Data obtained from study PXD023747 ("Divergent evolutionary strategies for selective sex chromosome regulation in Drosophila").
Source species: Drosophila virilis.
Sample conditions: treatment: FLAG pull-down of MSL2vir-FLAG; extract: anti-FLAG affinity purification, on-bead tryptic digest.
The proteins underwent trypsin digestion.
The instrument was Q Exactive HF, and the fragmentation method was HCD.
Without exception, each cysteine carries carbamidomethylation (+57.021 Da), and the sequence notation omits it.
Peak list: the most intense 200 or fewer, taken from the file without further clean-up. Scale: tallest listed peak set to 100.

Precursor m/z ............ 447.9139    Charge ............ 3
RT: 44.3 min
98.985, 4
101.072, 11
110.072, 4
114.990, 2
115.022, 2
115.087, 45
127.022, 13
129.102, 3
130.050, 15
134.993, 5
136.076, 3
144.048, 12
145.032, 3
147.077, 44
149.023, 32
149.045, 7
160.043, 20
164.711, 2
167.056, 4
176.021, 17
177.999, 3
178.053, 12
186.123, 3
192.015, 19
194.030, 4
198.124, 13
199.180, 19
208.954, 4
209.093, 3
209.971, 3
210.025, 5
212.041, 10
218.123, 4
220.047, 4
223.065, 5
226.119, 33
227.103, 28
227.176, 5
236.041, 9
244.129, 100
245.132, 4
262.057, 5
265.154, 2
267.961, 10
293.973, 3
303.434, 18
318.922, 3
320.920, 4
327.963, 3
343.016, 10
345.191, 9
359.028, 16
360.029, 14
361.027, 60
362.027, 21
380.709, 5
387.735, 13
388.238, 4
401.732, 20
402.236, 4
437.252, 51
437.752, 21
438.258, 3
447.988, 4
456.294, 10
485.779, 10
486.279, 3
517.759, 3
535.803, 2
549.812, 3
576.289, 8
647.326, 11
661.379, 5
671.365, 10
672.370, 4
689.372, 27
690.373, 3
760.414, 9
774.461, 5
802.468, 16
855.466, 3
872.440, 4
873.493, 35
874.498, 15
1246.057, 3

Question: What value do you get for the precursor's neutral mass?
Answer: Evaluating 3 × (m/z − 1.00728) gives 1340.720 Da.

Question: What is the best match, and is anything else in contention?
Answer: ILTHSHIAPQPQ
Conf.: 0.99

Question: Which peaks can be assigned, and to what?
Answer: {"147.077": "y1 +Q", "244.129": "y2 +P", "227.176": "b2 +IL", "689.372": "b6", "345.191": "b6^2", "401.732": "b7^2 +I", "873.493": "b8 +A", "437.252": "b8^2", "485.779": "b9^2 +P", "549.812": "b10^2 +Q", "130.050": "y1-17", "226.119": "y2-18", "227.103": "y2-17", "671.365": "b6-18", "199.180": "a2", "661.379": "a6", "101.072": "Q immonium", "110.072": "H immonium", "245.132": "y2 13C", "402.236": "b7^2 13C", "437.752": "b8^2 13C", "486.279": "b9^2 13C", "672.370": "b6-18 13C", "690.373": "b6 13C", "874.498": "b8 13C"}

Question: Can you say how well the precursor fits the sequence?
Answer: The calculated value is m/z 447.9140, and the resulting error is -0.2 ppm.

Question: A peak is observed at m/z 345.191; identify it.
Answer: Ion: b6^2. m/z: 345.191. Corresponds to the first 6 residues (ILTHSH), charge 2+.